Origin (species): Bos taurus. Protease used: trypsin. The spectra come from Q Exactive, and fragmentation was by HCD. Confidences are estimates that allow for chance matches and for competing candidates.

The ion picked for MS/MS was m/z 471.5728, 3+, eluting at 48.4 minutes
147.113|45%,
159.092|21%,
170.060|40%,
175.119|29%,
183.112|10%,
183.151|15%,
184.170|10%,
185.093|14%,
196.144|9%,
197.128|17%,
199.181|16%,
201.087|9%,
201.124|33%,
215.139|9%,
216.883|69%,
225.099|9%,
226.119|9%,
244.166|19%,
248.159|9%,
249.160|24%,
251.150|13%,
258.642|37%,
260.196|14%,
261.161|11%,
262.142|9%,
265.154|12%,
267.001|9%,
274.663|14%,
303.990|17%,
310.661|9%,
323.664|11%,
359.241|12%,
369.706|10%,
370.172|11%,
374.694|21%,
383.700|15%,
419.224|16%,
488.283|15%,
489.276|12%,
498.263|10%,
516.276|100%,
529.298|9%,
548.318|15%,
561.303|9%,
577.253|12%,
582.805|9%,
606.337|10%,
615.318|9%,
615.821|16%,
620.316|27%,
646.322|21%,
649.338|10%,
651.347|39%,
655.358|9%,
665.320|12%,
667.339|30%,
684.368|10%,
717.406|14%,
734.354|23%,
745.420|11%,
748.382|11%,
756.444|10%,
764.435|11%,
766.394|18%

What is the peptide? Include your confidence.
1. PLLHSMSMPGSQK, probability 99%

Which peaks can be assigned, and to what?
147.113 y1, 419.224 y4, 516.276 y5, 258.642 y5^2, 734.354 y7, 548.318 b5, 274.663 b5^2, 766.394 b7, 383.700 b7^2, 498.263 y5-H2O, 748.382 b7-H2O, 374.694 b7-H2O^2, 183.151 a2, 370.172 PGSQ internal

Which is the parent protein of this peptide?
Paternally-expressed gene 3 protein (PEG3, Q6H236), residues 704 to 716.

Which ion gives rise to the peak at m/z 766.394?
m/z 766.394 corresponds to b7, i.e. the first 7 residues (PLLHSMS), charge 1+.

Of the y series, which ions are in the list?
y1, y4, y5 and y7.